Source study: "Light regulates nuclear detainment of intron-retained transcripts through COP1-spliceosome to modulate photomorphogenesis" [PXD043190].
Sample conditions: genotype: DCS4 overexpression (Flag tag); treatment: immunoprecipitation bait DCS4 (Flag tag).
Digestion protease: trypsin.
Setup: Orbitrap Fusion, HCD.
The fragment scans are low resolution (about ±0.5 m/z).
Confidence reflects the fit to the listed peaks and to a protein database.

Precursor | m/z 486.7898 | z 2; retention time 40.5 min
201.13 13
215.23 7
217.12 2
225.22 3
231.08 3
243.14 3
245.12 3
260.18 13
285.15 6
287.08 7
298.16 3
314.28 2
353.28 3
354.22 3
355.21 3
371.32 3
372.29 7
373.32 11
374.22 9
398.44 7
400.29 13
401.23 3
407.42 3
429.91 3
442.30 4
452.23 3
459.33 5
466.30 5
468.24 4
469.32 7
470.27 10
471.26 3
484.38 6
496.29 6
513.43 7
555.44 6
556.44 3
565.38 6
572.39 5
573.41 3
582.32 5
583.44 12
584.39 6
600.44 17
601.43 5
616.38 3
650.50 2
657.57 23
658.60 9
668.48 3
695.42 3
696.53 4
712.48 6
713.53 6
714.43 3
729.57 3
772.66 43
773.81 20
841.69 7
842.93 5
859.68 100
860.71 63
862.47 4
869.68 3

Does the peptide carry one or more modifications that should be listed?
Negative.

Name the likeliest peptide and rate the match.
1. ISDGNLIIK (confidence 99%)

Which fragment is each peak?
- b2, 201.13
- y2, 260.18
- y3 or b4, 373.32
- b5-H2O, 469.32
- b5-NH3, 470.27
- b5-NH3 isotope, 471.26
- b6-H2O, 582.32
- b6-NH3 or y5-NH3, 583.44
- b6 or y5, 600.44
- y6, 657.57
- y6 isotope, 658.60
- b7-H2O, 695.42
- b7-NH3, 696.53
- y7, 772.66
- y7 isotope, 773.81
- y8-H2O, 841.69
- y8, 859.68
- y8 isotope, 860.71

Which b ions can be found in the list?
b2.

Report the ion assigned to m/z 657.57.
The annotation at m/z 657.57 is y6, which stands for the last 6 residues (GNLIIK), charge 1+.